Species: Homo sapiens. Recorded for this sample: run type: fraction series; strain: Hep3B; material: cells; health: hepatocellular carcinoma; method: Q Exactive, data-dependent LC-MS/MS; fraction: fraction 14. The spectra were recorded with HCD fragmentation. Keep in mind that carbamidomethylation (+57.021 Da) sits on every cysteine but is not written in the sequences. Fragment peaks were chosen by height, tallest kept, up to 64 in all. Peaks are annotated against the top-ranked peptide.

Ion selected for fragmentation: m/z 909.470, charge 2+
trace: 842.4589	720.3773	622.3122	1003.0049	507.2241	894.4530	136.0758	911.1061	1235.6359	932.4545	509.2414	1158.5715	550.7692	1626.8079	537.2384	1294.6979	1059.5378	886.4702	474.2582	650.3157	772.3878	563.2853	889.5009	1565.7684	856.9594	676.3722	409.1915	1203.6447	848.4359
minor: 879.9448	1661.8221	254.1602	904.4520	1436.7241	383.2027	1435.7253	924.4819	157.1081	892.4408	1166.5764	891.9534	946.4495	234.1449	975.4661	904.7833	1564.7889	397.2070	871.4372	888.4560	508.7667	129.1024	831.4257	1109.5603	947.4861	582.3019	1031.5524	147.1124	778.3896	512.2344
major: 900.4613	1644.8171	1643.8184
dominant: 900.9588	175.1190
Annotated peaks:
| m/z | ion |
|---|---|
| 175.1190 | y1 +R |
| 871.4372 | y7 |
| 1235.6359 | y10 +HQV |
| 1435.7253 | y12 +SL |
| 1564.7889 | y13 +E |
| 1661.8221 | y14 +P |
| 831.4257 | y14++ |
| 254.1602 | b2 +RP |
| 383.2027 | b3 +E |
| 720.3773 | b6 +SLH |
| 848.4359 | b7 +Q |
| 474.2582 | b8++ +V |
| 1294.6979 | b11 +SFL |
| 1643.8184 | b14 +FSD |
| 157.1081 | y1-H2O |
| 507.2241 | y4-NH3 |
| 1644.8171 | y14-NH3 |
| 508.7667 | b9-H2O++ |
| 582.3019 | b10-H2O++ |
| 1626.8079 | b14-NH3 |
| 900.4613 | precursor-H2O++ |
| 900.9588 | precursor-NH3++ |
| 1436.7241 | y12 isotope |
Sequence: RPESLHQVSFLFSDR, very strong
Chemical formula: C81H124N24O24
Monoisotopic mass: 1816.9220 Da
Residues whose order the peaks leave open: S4-L5, S9-L11, F12-D14